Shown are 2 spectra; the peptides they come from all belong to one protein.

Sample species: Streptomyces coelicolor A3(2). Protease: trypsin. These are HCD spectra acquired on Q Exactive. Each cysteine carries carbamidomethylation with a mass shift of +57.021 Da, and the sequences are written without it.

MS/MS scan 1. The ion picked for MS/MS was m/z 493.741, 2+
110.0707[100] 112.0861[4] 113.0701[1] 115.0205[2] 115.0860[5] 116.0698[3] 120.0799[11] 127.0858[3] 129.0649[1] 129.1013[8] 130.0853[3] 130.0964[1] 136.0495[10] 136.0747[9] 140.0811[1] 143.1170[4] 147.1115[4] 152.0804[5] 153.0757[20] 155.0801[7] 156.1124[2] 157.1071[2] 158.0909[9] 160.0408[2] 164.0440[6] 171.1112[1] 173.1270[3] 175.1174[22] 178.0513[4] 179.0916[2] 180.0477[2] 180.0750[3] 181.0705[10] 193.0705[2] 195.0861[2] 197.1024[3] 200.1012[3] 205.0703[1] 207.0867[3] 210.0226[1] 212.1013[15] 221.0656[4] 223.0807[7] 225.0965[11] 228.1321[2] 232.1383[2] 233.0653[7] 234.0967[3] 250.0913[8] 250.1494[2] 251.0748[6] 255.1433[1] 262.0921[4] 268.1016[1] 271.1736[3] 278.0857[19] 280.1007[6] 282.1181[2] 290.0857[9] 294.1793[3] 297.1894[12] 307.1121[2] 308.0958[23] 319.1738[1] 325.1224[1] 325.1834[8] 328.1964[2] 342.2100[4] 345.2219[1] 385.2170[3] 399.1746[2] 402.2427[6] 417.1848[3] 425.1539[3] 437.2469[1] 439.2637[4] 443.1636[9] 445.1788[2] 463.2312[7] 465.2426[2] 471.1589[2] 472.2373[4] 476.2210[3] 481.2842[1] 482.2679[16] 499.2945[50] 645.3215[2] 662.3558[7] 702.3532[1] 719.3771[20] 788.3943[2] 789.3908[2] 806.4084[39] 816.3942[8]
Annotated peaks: 175.1174 [y1 +R], 345.2219 [y3 +GL], 402.2427 [y4 +G], 499.2945 [y5 +P], 250.1494 [y5++], 662.3558 [y6 +Y], 719.3771 [y7 +G], 806.4084 [y8 +S], 181.0705 [b1 +[Carbamyl]-H], 268.1016 [b2 +S], 325.1224 [b3 +G], 157.1071 [y1-H2O], 158.0909 [y1-NH3], 271.1736 [y2-NH3], 328.1964 [y3-NH3], 385.2170 [y4-NH3], 482.2679 [y5-NH3], 702.3532 [y7-NH3], 788.3943 [y8-H2O], 250.0913 [b2-H2O], 307.1121 [b3-H2O], 153.0757 [a1], 127.0858 [internal-PG-CO], 143.1170 [internal-GL-CO], 155.0801 [internal-PG], 171.1112 [internal-GL], 212.1013 [internal-PGG], 228.1321 [internal-GGL], 325.1834 [internal-PGGL], 110.0707 [imm H], 112.0861 [imm R-NH3], 136.0747 [imm Y]
Proposed sequence: [Carbamyl]-HSGYPGGLR
Match probability: 0.90

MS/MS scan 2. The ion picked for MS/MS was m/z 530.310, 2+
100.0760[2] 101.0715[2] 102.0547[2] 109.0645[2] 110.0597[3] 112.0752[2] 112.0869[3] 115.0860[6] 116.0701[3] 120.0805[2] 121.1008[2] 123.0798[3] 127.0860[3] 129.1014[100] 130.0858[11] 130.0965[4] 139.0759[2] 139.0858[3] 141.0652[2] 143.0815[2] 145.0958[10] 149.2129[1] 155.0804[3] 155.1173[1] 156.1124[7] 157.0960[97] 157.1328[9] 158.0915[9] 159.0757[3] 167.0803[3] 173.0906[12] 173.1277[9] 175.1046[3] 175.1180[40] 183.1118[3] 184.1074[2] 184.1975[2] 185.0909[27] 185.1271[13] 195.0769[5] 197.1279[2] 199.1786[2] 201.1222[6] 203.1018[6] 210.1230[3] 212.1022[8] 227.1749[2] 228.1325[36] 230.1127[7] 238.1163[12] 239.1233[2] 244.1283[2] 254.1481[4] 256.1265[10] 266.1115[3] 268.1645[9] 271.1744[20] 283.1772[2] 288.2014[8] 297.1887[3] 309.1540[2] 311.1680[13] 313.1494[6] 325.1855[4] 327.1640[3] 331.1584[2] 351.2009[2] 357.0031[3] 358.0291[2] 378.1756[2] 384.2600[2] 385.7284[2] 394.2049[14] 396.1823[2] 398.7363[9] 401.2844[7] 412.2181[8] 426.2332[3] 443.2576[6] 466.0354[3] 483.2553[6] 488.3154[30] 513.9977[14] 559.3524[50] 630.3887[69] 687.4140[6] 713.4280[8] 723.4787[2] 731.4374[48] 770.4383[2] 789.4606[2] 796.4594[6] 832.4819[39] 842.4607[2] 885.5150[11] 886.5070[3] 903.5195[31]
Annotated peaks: 175.1180 [y1 +R], 288.2014 [y2 +L], 401.2844 [y3 +I], 488.3154 [y4 +S], 559.3524 [y5 +A], 630.3887 [y6 +A], 731.4374 [y7 +T], 832.4819 [y8 +T], 903.5195 [y9 +A], 157.0960 [b1 +[Carbamyl]-L], 228.1325 [b2 +A], 158.0915 [y1-NH3], 271.1744 [y2-NH3], 384.2600 [y3-NH3], 713.4280 [y7-H2O], 443.2576 [y9-H2O++], 210.1230 [b2-H2O], 311.1680 [b3-H2O], 412.2181 [b4-H2O], 483.2553 [b5-H2O], 129.1014 [a1], 115.0860 [internal-AA-CO], 141.0652 [internal-AS-H2O], 143.0815 [internal-AA], 145.0958 [internal-AT-CO], 155.0804 [internal-AT-H2O], 159.0757 [internal-AS], 173.0906 [internal-AT], 173.1277 [internal-SI-CO], 175.1046 [internal-TT-CO], 183.1118 [internal-SI-H2O], 185.0909 [internal-TT-H2O], 199.1786 [internal-IL-CO], 201.1222 [internal-SI], 203.1018 [internal-TT], 212.1022 [internal-AAS-H2O], 227.1749 [internal-IL], 230.1127 [internal-AAS], 244.1283 [internal-TAA], 331.1584 [internal-TAAS], 112.0869 [imm R-NH3]
Proposed sequence: [Carbamyl]-LATTAASILR
Match probability: 0.90

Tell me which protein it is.
Large ribosomal subunit protein uL13 (rplM, Q53874).

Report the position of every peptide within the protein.
LATTAASILR (28-37), HSGYPGGLR (77-85).

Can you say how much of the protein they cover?
Coverage = 19/147 residues = 13%.